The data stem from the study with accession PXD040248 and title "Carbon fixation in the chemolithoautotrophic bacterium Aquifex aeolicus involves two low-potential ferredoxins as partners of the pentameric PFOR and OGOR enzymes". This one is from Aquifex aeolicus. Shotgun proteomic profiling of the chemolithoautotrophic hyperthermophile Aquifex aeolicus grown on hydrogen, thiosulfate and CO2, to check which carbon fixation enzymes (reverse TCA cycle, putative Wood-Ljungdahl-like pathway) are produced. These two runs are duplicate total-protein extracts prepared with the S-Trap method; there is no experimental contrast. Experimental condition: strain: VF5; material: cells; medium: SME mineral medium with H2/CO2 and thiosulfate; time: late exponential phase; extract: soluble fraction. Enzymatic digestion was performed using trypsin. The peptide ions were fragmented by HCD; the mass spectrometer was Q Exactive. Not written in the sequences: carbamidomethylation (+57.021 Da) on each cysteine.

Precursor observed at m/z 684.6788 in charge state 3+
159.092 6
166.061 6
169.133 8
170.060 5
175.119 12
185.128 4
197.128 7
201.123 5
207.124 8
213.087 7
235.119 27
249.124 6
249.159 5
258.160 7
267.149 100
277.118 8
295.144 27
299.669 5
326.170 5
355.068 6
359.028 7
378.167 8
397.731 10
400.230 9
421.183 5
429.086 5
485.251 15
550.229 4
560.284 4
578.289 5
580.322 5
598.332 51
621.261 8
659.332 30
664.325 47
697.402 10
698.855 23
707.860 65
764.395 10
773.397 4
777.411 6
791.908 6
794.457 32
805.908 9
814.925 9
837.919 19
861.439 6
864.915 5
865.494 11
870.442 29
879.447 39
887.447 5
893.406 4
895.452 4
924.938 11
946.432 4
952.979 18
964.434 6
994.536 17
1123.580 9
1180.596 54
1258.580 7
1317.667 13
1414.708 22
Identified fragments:
y1 +R	175.119
y3 +FY	485.251
y4 +I	598.332
y4++	299.669
y5 +V	697.402
y6 +P	794.457
y6++	397.731
y7 +A	865.494
y8 +E	994.536
y9 +E	1123.580
y10 +G	1180.596
y11 +H	1317.667
y11++	659.332
y12 +P	1414.708
y12++	707.860
y13++ +L	764.395
y14++ +T	814.925
y15++ +E	879.447
y16++ +F	952.979
b2 +FF	295.144
b11	1258.580
y4-H2O	580.322
y12-H2O++	698.855
y15-H2O++	870.442
a2	267.149
int(PV-CO)	169.133
int(PV)	197.128
int(PH-CO)	207.124
int(PH)	235.119
int(FE-CO)	249.124
int(FE)	277.118
int(FET)	378.167
int(PHGE)	421.183
int(PHGEE)	550.229
int(PHGEEA)	621.261
Match: FFETLPHGEEAPVIFYR (confidence 0.99)
Mods: none
Error: -0.3 ppm
Explained intensity: 76%
From protein: GDP-mannose:di-myo-inositol-1,3'-phosphate beta-1,2-mannosyltransferase (mds, O67214)
Protein's organism: Aquifex aeolicus
Residues whose order the peaks leave open: F15-Y16